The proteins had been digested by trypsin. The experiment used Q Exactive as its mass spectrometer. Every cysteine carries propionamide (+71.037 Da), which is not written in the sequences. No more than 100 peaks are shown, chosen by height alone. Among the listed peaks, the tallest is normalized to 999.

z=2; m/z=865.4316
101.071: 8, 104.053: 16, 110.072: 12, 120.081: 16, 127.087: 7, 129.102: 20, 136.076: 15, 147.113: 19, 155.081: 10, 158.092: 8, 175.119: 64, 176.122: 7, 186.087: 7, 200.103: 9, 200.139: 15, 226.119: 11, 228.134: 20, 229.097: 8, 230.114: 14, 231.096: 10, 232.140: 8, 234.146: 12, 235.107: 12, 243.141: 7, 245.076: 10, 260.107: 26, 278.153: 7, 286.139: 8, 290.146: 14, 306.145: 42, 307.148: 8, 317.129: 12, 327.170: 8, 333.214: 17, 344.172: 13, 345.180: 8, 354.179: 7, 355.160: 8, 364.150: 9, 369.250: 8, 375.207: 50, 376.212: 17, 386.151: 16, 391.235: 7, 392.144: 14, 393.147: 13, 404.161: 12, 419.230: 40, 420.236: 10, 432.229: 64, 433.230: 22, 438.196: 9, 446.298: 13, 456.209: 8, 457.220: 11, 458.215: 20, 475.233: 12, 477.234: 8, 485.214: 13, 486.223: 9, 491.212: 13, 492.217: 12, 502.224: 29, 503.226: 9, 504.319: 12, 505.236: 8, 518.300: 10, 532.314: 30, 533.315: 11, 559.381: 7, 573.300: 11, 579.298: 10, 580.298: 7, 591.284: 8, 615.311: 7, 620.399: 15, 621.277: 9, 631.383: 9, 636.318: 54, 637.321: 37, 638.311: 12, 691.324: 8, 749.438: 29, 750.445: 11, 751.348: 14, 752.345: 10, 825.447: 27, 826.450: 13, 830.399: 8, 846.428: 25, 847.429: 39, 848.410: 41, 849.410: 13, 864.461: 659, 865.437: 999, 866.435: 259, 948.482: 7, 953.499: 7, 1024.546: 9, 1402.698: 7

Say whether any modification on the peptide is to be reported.
The answer is no.

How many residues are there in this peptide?
It has 16 residues.

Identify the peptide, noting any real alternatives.
AGAQSYQAQPLLPDDR 99%

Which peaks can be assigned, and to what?
101.071 a2, 136.076 immonium Y, 158.092 y1-NH3, 175.119 y1, 176.122 y1 M+1, 200.103 b3, 290.146 y2, 502.224 y4, 503.226 y4 M+1, 615.311 y5, 825.447 y7, 826.450 y7 M+1, 953.499 y8, 1024.546 y9, 1402.698 y12

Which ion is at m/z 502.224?
m/z 502.224 is y4: the last 4 residues (PDDR), charge 1+.

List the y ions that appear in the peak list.
y1, y2, y4, y5, y7, y8, y9 and y12.

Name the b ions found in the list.
b3.

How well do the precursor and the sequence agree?
The theoretical value, m/z 865.4288, yields a relative error of +3.2 ppm.